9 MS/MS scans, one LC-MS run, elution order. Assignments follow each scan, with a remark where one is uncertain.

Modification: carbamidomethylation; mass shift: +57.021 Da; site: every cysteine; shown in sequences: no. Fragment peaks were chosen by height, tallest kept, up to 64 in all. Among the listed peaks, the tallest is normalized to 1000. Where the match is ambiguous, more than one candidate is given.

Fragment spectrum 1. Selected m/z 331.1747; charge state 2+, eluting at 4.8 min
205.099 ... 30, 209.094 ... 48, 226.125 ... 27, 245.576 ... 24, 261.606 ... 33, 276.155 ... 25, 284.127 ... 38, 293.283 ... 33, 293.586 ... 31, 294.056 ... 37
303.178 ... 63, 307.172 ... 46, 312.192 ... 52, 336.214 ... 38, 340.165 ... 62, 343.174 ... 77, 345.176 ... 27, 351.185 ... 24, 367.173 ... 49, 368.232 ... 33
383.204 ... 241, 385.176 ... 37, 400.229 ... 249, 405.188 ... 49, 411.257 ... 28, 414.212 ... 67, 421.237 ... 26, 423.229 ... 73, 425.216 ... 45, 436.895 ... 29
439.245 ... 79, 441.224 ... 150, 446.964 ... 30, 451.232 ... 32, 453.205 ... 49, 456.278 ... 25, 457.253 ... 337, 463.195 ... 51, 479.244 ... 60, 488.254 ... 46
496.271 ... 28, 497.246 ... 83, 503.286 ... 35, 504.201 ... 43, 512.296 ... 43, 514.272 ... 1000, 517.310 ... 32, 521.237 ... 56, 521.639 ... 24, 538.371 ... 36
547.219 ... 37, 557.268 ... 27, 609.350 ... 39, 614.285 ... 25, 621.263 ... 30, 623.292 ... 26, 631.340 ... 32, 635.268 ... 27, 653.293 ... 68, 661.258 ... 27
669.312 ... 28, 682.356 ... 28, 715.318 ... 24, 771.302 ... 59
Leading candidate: FGGPGAR, 0.99
From protein: Small ribosomal subunit protein uS9 (RPS16, P62249)
Taxon: Homo sapiens
Marked peaks: 303.178 y3 | 400.229 y4 | 457.253 y5 | 514.272 y6 | 205.099 b2 | 383.204 y4-NH3 | 497.246 y6-NH3

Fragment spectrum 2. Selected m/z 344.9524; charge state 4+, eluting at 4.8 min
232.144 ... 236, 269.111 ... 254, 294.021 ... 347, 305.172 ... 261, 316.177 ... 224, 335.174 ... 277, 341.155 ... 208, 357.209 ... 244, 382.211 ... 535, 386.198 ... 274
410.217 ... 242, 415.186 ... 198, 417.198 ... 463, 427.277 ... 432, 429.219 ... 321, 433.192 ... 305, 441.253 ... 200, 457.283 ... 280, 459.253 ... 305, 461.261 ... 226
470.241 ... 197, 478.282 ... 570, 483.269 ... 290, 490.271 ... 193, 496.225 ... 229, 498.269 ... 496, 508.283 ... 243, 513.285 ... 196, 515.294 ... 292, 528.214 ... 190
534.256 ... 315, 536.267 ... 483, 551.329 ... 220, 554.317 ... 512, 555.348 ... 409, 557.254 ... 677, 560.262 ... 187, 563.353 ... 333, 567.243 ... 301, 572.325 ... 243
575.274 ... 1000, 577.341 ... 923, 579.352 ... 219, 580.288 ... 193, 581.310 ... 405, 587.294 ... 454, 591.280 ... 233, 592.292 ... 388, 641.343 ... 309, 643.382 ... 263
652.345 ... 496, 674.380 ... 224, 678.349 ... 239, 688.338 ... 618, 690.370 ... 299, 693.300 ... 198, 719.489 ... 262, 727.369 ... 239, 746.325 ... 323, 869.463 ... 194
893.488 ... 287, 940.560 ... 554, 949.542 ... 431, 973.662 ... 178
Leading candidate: IGVSPPAKQLPGGR, 0.50
Marked peaks: 232.144 y2 | 554.317 y11^2 | 357.209 b4 | 551.329 b6

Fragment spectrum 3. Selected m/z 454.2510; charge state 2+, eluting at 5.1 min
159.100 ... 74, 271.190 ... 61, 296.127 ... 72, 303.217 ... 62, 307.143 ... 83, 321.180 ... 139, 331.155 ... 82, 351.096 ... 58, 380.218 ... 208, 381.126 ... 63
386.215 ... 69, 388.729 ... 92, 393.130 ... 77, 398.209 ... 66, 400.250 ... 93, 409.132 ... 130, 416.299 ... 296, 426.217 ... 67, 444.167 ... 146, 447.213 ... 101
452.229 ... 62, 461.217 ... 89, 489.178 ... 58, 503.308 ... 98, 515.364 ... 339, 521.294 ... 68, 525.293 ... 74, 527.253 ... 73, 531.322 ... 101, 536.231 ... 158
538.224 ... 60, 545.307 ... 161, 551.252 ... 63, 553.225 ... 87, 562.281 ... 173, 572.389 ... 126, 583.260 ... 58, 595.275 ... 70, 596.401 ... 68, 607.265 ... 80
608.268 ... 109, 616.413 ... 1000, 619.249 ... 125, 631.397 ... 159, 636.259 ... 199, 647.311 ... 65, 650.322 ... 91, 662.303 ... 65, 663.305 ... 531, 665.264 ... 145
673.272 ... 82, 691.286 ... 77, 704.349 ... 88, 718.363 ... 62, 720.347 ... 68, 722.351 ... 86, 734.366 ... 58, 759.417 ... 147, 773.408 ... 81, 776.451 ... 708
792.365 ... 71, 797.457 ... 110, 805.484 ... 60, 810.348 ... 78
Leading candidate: MCTVIKR, 0.90
From protein: GTP-binding protein 4 (GTPBP4, Q9BZE4)
Taxon: Homo sapiens
Marked peaks: 303.217 y2 | 416.299 y3 | 515.364 y4 | 616.413 y5 | 776.451 y6 | 388.729 y6^2 | 393.130 b3 | 759.417 y6-NH3 | 380.218 y6-NH3^2

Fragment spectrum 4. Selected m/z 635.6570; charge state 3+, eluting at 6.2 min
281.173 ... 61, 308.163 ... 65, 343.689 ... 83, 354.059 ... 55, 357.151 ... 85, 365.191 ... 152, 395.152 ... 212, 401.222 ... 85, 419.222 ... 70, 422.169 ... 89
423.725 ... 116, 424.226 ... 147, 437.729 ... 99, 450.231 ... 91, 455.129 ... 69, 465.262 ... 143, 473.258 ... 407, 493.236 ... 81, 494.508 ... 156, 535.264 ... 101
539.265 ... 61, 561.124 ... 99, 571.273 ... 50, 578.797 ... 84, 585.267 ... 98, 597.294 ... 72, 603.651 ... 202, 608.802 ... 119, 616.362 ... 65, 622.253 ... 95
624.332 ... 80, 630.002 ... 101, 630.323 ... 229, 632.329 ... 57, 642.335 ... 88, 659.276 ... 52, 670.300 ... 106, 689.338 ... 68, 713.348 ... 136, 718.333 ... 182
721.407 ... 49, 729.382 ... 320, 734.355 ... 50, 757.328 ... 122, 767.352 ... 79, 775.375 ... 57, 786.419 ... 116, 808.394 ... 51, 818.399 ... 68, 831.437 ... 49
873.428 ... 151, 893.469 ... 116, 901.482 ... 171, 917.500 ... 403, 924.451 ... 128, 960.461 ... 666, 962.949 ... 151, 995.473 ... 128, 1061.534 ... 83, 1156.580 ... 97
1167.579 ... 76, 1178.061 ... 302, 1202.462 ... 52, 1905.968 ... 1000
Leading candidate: KFSKEEPVSSGPEEAVGK, 0.90
From protein: Nucleolar protein 56 (NOP56, O00567)
Taxon: Homo sapiens
Marked peaks: 632.329 y6 | 729.382 y7 | 365.191 y7^2 | 873.428 y9 | 960.461 y10 | 1156.580 y12 | 578.797 y12^2 | 423.725 b7^2 | 473.258 b8^2

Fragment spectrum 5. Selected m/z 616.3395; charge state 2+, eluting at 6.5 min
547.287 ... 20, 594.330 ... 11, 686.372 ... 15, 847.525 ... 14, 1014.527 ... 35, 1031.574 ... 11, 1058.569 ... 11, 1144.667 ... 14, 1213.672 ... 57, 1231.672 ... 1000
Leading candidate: SLVVFRNGDPK, 0.60
Marked peaks: 1031.574 y9 | 1144.667 y10 | 1014.527 y9-NH3 | 1231.672 p

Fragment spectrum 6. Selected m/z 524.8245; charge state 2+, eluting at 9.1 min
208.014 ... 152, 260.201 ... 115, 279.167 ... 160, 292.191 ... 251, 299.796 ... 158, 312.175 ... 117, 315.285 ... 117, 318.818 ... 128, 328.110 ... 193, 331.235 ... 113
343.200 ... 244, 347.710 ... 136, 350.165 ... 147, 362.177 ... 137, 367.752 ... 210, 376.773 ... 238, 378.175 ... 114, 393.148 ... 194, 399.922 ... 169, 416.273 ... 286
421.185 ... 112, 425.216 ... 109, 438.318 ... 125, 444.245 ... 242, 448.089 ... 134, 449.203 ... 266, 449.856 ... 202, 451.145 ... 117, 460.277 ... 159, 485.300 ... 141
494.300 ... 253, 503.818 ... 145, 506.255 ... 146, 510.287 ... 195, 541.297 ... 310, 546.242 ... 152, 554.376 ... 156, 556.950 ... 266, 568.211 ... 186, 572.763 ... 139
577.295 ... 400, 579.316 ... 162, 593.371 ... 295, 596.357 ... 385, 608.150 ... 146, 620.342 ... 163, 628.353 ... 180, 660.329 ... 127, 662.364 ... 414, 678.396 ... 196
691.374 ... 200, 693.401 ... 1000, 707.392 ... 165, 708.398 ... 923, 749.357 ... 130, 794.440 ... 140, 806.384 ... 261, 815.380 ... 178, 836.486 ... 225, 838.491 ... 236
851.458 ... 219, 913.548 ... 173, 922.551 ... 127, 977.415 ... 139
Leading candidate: VLKDVYALK, 0.99
From protein: Ribosome production factor 2 homolog (RPF2, Q9H7B2)
Taxon: Homo sapiens
Marked peaks: 260.201 y2 | 331.235 y3 | 494.300 y4 | 593.371 y5 | 708.398 y6 | 836.486 y7 | 691.374 y6-NH3

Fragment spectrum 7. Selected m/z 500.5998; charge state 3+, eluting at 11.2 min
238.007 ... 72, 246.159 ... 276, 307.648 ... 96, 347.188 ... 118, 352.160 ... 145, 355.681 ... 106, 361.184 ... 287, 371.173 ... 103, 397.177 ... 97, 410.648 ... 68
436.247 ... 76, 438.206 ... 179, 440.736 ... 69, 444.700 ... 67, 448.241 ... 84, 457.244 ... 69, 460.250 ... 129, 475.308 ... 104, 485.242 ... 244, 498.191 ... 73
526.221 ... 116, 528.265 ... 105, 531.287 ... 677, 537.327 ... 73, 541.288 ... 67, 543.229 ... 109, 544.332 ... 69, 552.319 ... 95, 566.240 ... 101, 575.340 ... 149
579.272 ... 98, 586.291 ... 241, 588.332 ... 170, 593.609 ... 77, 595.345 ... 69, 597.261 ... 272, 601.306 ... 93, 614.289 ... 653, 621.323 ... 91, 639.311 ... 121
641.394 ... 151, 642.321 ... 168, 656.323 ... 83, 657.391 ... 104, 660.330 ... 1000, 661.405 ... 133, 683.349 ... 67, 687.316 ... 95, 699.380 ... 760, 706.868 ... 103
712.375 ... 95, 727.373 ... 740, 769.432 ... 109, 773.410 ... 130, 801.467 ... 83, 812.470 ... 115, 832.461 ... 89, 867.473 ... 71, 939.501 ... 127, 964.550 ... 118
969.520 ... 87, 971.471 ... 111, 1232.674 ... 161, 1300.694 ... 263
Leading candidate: AQERELLEAVDAR, 0.99
From protein: Protein PML (PML, P29590)
Taxon: Homo sapiens
Marked peaks: 246.159 y2 | 361.184 y3 | 460.250 y4 | 531.287 y5 | 660.330 y6 | 773.410 y7 | 1300.694 y11 | 485.242 b4 | 614.289 b5 | 307.648 b5^2 | 727.373 b6 | 642.321 y6-H2O | 597.261 b5-NH3 | 355.681 b6-NH3^2 | 586.291 a5 | 699.380 a6

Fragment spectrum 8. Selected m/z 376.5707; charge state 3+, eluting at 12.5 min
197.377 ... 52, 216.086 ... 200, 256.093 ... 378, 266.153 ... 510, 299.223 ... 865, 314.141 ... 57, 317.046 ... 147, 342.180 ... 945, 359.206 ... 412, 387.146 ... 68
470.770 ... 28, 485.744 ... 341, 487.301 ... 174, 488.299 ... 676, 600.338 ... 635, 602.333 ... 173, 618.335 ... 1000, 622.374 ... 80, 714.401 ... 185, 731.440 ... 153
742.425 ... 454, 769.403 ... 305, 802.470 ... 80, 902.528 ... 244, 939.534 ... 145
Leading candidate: LIVALMKPSR, 0.90
From protein: Annexin A5 (ANXA5, P08758)
Taxon: Homo sapiens
Marked peaks: 359.206 y3 | 487.301 y4 | 618.335 y5 | 802.470 y7 | 342.180 y3-NH3 | 600.338 y5-H2O | 714.401 y6-NH3

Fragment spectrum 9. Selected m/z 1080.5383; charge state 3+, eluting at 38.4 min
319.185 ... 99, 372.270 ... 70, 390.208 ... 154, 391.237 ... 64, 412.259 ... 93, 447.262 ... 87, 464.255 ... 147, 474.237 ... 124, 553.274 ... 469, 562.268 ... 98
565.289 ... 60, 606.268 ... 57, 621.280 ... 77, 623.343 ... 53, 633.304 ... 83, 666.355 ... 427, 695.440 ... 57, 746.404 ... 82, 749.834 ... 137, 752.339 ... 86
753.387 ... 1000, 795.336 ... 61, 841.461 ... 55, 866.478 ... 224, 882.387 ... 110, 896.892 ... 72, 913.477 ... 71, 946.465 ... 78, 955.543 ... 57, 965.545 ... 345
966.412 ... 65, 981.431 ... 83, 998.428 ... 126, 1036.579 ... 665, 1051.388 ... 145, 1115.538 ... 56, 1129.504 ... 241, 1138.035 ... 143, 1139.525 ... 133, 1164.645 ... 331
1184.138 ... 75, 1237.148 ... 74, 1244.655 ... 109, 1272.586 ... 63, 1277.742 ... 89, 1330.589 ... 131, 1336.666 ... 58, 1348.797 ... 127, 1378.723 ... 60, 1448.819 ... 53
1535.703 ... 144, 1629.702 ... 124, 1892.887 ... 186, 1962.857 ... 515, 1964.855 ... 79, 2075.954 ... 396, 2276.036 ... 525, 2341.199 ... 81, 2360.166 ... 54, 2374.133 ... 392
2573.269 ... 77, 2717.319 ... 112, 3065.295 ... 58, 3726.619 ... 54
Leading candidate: MTQIM[Oxidation]FEAFNTPAMYVAIQAVLSLYASGR, 0.85
From protein: Beta-actin-like protein 2 (ACTBL2, Q562R1)
Taxon: Homo sapiens
Marked peaks: 390.208 y4 | 553.274 y5 | 666.355 y6 | 753.387 y7 | 866.478 y8 | 965.545 y9 | 1036.579 y10 | 1164.645 y11 | 1277.742 y12 | 474.237 b4 | 621.280 b5 | 1330.589 b11 | 1629.702 b14 | 1962.857 b17 | 2075.954 b18 | 2374.133 b21 | 412.259 VAIQ internal | 447.262 YVAI internal | 562.268 PAMYV internal | 633.304 PAMYVA internal

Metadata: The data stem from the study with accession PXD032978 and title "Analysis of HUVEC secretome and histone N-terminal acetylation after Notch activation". Species of origin: Homo sapiens. Protease for the digest: trypsin.